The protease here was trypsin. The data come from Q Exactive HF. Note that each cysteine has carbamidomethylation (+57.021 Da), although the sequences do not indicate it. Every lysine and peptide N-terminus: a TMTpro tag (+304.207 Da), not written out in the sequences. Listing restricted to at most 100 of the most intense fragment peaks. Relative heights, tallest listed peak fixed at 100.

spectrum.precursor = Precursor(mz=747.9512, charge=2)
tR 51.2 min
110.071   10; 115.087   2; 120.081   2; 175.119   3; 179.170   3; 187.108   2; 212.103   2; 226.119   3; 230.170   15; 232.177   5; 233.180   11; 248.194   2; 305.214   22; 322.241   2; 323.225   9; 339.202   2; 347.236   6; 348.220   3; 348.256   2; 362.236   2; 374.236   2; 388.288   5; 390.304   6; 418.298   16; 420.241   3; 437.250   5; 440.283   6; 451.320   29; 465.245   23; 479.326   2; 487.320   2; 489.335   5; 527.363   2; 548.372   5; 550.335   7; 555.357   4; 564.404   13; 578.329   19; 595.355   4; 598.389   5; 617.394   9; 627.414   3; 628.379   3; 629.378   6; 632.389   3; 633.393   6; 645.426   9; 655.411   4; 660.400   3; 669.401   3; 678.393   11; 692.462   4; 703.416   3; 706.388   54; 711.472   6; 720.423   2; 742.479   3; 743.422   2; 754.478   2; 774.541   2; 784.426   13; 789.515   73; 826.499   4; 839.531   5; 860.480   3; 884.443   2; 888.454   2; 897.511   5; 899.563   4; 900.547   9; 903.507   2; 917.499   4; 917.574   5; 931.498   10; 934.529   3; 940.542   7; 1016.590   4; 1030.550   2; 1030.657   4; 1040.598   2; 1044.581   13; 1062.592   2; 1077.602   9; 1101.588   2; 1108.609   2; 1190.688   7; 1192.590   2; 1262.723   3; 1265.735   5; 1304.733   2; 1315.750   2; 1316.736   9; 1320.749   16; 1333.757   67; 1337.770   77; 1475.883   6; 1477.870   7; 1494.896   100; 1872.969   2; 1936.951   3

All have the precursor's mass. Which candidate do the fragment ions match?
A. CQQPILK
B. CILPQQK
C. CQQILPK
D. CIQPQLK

Candidate D: CIQPQLK. How many b and y ions does each candidate match? 7 for A, 6 for B, 6 for C and 11 for D.

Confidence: confident
What each peak is: 451.320 y1 +K; 564.404 y2 +L; 692.462 y3 +Q; 789.515 y4 +P; 917.574 y5 +Q; 1030.657 y6 +I; 465.245 b1 +C; 578.329 b2 +I; 706.388 b3 +Q; 931.498 b5 +PQ; 1044.581 b6 +L; 900.547 y5-NH3; 437.250 a1; 550.335 a2; 678.393 a3; 903.507 a5; 1016.590 a6; 1494.896 parent; 339.202 int(IQP); 305.214 cleaved tag